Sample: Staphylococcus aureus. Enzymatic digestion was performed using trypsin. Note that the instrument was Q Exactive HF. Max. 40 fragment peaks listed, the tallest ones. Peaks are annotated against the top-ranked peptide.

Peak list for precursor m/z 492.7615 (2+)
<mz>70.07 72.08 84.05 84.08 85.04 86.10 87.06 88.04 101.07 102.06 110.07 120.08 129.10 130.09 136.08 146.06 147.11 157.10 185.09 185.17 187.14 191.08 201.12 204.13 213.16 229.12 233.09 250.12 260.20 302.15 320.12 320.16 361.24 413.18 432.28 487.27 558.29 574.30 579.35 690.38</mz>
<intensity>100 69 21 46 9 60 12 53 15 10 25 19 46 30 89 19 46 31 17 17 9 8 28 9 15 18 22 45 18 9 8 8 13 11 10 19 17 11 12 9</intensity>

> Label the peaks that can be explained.
147.11 y1 +K, 260.20 y2 +L, 361.24 y3 +T, 432.28 y4 +A, 579.35 y5 +F, 129.10 y1-H2O, 130.09 y1-NH3, 690.38 y6-NH3, 87.06 a1, 250.12 a2, 302.15 internal FAT-H2O, 320.16 internal FAT, 84.05 Q-NH3 immonium, 84.08 K-NH3 immonium, 86.10 L/I immonium, 101.07 Q immonium, 120.08 F immonium, 136.08 Y immonium

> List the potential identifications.
NYQFATLK, 0.99

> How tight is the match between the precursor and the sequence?
Using the theoretical m/z of 492.7611, one obtains an error of +0.8 ppm.

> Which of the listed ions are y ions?
y1, y2, y3, y4 and y5.